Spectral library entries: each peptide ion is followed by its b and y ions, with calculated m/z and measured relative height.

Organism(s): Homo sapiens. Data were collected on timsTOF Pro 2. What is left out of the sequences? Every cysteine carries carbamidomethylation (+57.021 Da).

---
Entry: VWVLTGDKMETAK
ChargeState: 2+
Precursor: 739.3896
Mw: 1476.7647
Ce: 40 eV
masses: [286.155, 319.198, 385.223, 448.240, 498.307, 579.281, 599.355, 707.376, 822.403, 879.424, 980.472, 1093.556, 1192.624, 1378.703]
heights: [92, 13, 38, 14, 54, 78, 84, 59, 55, 100, 33, 61, 45, 58]
label: ["b(2)", "y(3)", "b(3)", "y(4)", "b(4)", "y(5)", "b(5)", "y(6)", "y(7)", "y(8)", "y(9)", "y(10)", "y(11)", "y(12)"]

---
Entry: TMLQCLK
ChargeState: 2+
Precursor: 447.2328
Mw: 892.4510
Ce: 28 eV
masses: [260.197, 346.180, 420.228, 548.286, 661.370, 792.411]
heights: [36, 20, 100, 42, 74, 71]
label: ["y(2)", "b(3)", "y(3)", "y(4)", "y(5)", "y(6)"]

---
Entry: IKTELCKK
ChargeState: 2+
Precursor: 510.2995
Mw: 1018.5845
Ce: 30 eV
masses: [242.186, 275.208, 343.234, 435.238, 548.323, 677.365, 745.391, 778.413, 873.486, 906.508]
heights: [16, 5, 15, 5, 39, 22, 14, 100, 19, 17]
label: ["b(2)", "y(2)", "b(3)", "y(3)", "y(4)", "y(5)", "b(6)", "y(6)", "b(7)", "y(7)"]

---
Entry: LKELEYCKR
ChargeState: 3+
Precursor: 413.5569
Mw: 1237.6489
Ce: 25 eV
masses: [303.214, 371.229, 378.179, 434.721, 463.245, 499.242, 563.290, 613.356, 626.308, 755.350, 868.435, 997.477]
heights: [64, 30, 21, 65, 100, 73, 55, 24, 87, 63, 33, 19]
label: ["y(2)", "b(3)", "y(5)++", "y(6)++", "y(3)", "y(7)++", "y(8)++", "b(5)", "y(4)", "y(5)", "y(6)", "y(7)"]

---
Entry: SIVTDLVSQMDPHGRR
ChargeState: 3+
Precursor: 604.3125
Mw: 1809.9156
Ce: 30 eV
masses: [300.192, 331.220, 498.743, 516.266, 542.259, 591.793, 622.353, 648.336, 705.849, 737.380, 756.373, 805.907, 868.421, 1083.511]
heights: [11, 100, 63, 98, 42, 81, 86, 57, 73, 20, 66, 77, 22, 36]
label: ["b(3)", "y(2)", "y(8)++", "b(5)", "y(9)++", "y(10)++", "y(5)", "y(11)++", "y(12)++", "y(6)", "y(13)++", "y(14)++", "y(7)", "y(9)"]

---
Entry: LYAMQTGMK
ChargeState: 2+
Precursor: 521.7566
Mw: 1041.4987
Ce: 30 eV
masses: [277.155, 348.192, 436.222, 564.281, 695.321, 766.359, 929.422]
heights: [100, 24, 29, 9, 33, 100, 74]
label: ["b(2)", "b(3)", "y(4)", "y(5)", "y(6)", "y(7)", "y(8)"]

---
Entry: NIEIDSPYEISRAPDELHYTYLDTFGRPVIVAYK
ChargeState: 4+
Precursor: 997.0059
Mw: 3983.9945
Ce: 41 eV
masses: [228.134, 357.177, 381.213, 470.261, 585.288, 789.487, 953.509, 971.973, 1122.034, 1172.558, 1174.563, 1254.090, 1365.753]
heights: [14, 47, 33, 100, 44, 58, 15, 15, 42, 58, 66, 12, 14]
label: ["b(2)", "b(3)", "y(3)", "b(4)", "b(5)", "y(7)", "y(16)++", "b(17)++", "b(19)++", "b(20)++", "b(10)", "b(21)++", "y(12)"]

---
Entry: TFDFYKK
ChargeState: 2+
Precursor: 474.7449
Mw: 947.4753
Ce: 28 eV
masses: [249.123, 275.208, 364.150, 438.271, 511.219, 585.340, 674.282, 700.366, 847.435]
heights: [9, 43, 36, 53, 32, 58, 25, 100, 18]
label: ["b(2)", "y(2)", "b(3)", "y(3)", "b(4)", "y(4)", "b(5)", "y(5)", "y(6)"]

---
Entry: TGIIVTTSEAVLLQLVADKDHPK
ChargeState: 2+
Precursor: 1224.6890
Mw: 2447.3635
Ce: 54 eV
masses: [272.160, 381.224, 624.346, 739.373, 810.410, 973.520, 1150.621, 1185.672, 1376.790, 1546.895]
heights: [92, 68, 27, 47, 13, 14, 29, 100, 25, 14]
label: ["b(3)", "y(3)", "y(5)", "y(6)", "y(7)", "b(10)", "y(10)", "b(12)", "y(12)", "y(14)"]

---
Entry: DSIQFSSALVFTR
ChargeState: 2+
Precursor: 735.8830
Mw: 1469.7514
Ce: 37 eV
masses: [316.150, 423.235, 444.209, 522.303, 591.277, 635.388, 706.425, 793.457, 880.489, 1027.557, 1155.616, 1268.700]
heights: [53, 36, 19, 48, 16, 60, 33, 28, 100, 63, 72, 29]
label: ["b(3)", "y(3)", "b(4)", "y(4)", "b(5)", "y(5)", "y(6)", "y(7)", "y(8)", "y(9)", "y(10)", "y(11)"]

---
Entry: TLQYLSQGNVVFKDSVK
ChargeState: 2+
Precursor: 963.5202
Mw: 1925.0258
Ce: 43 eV
masses: [343.198, 448.240, 506.261, 576.335, 619.345, 723.404, 1005.500, 1035.583, 1092.605, 1220.663, 1307.695]
heights: [20, 41, 100, 80, 20, 16, 64, 74, 48, 36, 61]
label: ["b(3)", "y(4)", "b(4)", "y(5)", "b(5)", "y(6)", "b(9)", "y(9)", "y(10)", "y(11)", "y(12)"]

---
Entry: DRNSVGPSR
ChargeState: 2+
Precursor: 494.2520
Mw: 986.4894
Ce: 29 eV
masses: [416.225, 515.294, 572.279, 602.326, 629.300, 716.369]
heights: [65, 63, 86, 66, 100, 33]
label: ["y(4)", "y(5)", "b(5)", "y(6)", "b(6)", "y(7)"]

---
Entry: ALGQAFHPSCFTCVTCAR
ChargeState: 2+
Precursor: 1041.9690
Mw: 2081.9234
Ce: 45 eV
masses: [370.208, 507.234, 588.314, 606.303, 725.373, 766.333, 867.381, 1014.450, 1174.480, 1261.512, 1317.604, 1358.565, 1495.624]
heights: [6, 39, 40, 15, 100, 7, 7, 23, 14, 12, 26, 39, 6]
label: ["b(4)", "y(4)", "b(6)", "y(5)", "b(7)", "y(6)", "y(7)", "y(8)", "y(9)", "y(10)", "b(12)", "y(11)", "y(12)"]